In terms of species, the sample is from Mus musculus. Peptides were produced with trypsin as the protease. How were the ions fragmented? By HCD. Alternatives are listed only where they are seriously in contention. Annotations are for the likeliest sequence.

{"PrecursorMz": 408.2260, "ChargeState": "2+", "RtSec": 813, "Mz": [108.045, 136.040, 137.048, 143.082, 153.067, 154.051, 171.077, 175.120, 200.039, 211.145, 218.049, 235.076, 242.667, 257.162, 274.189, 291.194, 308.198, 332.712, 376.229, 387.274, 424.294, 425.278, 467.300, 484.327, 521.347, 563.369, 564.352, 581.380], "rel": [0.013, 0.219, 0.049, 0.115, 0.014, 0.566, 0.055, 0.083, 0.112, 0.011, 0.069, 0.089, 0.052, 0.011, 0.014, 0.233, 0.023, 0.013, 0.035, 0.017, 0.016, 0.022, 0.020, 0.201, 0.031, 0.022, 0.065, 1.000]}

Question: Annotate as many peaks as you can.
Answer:
y1	175.120
y2	274.189
y3	387.274
y4	484.327
y4++	242.667
y5	581.380
y5++	291.194
b2	235.076
y2-NH3	257.162
y4-NH3	467.300
y5-NH3	564.352
b2-CH4SO	171.077
precursor-CH4SO++	376.229
int PI	211.145
int PPI	308.198

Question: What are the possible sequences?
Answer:
#1 SM[+15.9949]PPIVR: confident, 99%

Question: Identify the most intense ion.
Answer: Ion: y5. m/z: 581.380. Corresponds to the last 5 residues (PPIVR), charge 1+.

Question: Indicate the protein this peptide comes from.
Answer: Alpha-1-antitrypsin 1-4 (Serpina1d, Q00897), residues 378 to 384; it is shared, with other genes numbering 1.

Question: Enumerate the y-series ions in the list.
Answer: y1, y2, y3, y4 and y5.

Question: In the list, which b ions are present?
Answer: b2.